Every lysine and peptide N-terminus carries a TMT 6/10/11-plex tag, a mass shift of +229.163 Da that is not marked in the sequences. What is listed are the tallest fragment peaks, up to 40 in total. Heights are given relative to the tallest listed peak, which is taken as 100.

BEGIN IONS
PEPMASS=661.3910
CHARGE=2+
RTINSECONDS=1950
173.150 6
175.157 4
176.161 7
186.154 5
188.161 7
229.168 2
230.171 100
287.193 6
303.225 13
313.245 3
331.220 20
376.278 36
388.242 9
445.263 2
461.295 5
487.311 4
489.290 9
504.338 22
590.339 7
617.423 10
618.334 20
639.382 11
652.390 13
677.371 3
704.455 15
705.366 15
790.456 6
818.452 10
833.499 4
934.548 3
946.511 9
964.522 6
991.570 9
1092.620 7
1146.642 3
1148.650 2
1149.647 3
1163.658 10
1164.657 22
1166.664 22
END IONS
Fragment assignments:
230.17 whole tag
376.28 y1
504.34 y2
331.22 b1
618.33 b4
705.37 b5
704.46 y4
303.23 a1
652.39 precursor-H2O++
818.45 b6
617.42 y3
991.57 y7
489.29 b3
946.51 b7
388.24 b2
590.34 a4
790.46 a6
461.30 a3
833.50 y5
487.31 y2-NH3
677.37 a5
934.55 y6
Suggested sequence: TGTESLQK (0.99)
Formula: C51[13C]8H102N12[15N]2O19
Calculated mass: 1320.7655 Da
Mass error: +1.5 ppm
Intensity explained: 73%
Bonds covered: 7 of 7

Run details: Taxon: Drosophila melanogaster. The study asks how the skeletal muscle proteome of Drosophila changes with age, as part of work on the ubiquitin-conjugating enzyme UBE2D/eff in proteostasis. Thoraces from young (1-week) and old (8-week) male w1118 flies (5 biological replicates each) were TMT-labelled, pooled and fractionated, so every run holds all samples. Protein digestion was performed with trypsin. MS/MS on Orbitrap Fusion, fragmentation by HCD.